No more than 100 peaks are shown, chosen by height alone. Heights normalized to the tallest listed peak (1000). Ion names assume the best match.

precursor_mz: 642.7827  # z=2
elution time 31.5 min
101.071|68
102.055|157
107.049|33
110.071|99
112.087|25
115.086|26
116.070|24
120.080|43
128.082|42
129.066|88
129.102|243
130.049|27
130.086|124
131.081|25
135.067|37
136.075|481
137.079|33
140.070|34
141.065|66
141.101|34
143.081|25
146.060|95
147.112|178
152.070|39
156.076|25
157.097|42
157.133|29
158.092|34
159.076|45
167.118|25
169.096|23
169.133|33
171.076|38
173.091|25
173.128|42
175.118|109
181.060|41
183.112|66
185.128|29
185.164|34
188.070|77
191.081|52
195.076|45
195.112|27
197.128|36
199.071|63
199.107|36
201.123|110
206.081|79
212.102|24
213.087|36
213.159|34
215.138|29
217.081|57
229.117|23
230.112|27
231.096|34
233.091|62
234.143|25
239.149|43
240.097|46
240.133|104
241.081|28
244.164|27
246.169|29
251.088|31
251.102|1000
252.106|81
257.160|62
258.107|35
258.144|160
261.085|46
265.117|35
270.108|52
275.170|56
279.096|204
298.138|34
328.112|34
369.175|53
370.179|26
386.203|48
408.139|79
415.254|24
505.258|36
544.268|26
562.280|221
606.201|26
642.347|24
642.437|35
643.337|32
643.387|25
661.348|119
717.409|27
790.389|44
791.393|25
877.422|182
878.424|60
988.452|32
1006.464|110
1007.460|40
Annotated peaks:
y1 +K	147.112
y2 +Q	275.170
y4 +TE	505.258
y5 +G	562.280
y6 +V	661.348
y7 +E	790.389
y8 +S	877.422
y9 +E	1006.464
b2 +DY	279.096
b3 +E	408.139
y1-H2O	129.102
y1-NH3	130.086
y2-H2O	257.160
y2-NH3	258.144
y3-H2O	386.203
y5-H2O	544.268
y9-H2O	988.452
b2-H2O	261.085
b5-H2O	606.201
a2	251.102
internal GT-CO	131.081
internal GT-H2O	141.065
internal VG	157.097
internal GT	159.076
internal ES-H2O	199.071
internal EV-CO	201.123
internal TE-H2O	213.087
internal ES	217.081
internal EV	229.117
internal EQ-CO	230.112
internal TE	231.096
internal EQ-H2O	240.097
internal EQ	258.107
imm(Q)	101.071
imm(E)	102.055
imm(Y)	136.075
imm(Y) isotope	137.079
a2 isotope	252.106
y7 isotope	791.393
y8 isotope	878.424
y9 isotope	1007.460
Suggested sequence: DYESEVGTEQK [99%]
Modified residues: none | Elemental formula: C53H81N13O24 | Intensity explained: 65% | Bond coverage: 8 of 10 | Protein: Api5-prov protein, putative (Bm10134, A0A0H5S7N7) | Location: 454-464 | Stretches of unproven order: D1-Y2, T8-E9

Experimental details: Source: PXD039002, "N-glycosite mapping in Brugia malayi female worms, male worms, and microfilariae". The sample originates from Brugia malayi. Conditions of this sample: material: microfilariae; time: microfilariae; treatment: PNGase F deglycosylation in 18O water; extract: total tryptic peptides (no enrichment). Digestion: trypsin. Fragment spectra were generated by HCD and measured on Q Exactive.